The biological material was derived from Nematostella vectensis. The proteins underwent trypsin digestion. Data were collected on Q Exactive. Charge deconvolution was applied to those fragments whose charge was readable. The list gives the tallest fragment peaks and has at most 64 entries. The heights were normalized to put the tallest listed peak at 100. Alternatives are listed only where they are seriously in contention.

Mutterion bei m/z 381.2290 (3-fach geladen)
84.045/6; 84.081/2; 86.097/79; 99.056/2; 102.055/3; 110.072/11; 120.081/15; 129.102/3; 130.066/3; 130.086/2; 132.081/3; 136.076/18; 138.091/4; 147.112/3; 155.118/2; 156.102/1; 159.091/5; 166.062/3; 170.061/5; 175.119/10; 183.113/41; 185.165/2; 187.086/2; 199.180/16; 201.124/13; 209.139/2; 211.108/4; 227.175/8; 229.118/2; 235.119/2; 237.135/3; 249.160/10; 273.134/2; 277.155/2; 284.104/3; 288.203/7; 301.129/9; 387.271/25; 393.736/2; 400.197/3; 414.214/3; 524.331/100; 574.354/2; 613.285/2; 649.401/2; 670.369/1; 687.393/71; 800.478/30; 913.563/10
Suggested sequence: EVLLYHVIR
Chance of being right: 0.99
Modifications: none
Formula: C54H88N14O13
Theoretical neutral mass: 1140.6655 Da
Mass error: -0.3 ppm
Intensity explained: 80%
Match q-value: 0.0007
Taxon: Nematostella vectensis
Residues whose order the peaks leave open: E1-V2
What each peak is: imm(E-H2O) (84.045), imm(L/I) (86.097), a1 (102.055), imm(H) (110.072), imm(Y) (136.076), y1 (175.119), int(LL-CO) (199.180), a2 (201.124), int(HV-CO) (209.139), b2-H2O (211.108), int(LL) (227.175), b2 (229.118), int(HV) (237.135), int(LY-CO) (249.160), int(YH-CO) (273.134), int(LY) (277.155), y2 (288.203), int(YH) (301.129), y3 (387.271), int(YHV) (400.197), int(LYH) (414.214), y4 (524.331), y5-NH3 (670.369), y5 (687.393), y6 (800.478), y7 (913.563)